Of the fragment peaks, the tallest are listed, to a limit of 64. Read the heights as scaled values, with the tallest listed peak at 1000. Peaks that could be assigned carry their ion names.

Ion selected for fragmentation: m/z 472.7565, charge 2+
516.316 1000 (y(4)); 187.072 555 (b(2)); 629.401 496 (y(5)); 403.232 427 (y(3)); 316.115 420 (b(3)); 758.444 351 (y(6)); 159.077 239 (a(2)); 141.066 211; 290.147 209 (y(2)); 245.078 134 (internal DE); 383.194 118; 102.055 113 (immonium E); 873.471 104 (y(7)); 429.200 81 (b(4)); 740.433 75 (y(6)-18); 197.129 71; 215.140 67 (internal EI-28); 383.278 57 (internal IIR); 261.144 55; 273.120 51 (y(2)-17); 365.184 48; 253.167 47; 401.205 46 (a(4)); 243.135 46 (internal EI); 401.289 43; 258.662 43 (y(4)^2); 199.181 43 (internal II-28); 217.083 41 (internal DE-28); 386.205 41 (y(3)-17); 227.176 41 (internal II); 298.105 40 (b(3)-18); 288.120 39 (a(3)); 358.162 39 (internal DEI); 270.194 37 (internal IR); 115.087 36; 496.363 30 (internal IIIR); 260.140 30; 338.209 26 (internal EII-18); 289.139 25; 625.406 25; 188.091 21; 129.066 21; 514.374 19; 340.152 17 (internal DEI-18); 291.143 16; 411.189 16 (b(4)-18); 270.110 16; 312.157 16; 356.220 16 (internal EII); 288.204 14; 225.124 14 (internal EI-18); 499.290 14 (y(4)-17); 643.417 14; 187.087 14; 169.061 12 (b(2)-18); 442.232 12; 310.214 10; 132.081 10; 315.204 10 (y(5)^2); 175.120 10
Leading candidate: ADEIIIRD (confidence 0.99)
PTMs: none
Mass error: +1.0 ppm
Explained intensity: 85%
Protein's organism: Homo sapiens
Measured neutral mass: 943.498 Da
Order not shown by the fragments: R7-D8

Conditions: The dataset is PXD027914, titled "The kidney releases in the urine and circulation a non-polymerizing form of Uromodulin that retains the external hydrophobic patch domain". The sample comes from Homo sapiens. Experimental condition: method: Orbitrap Fusion Lumos, chymotrypsin digest, EThcD. The proteins were cleaved with chymotrypsin. The peptide ions were fragmented by HCD.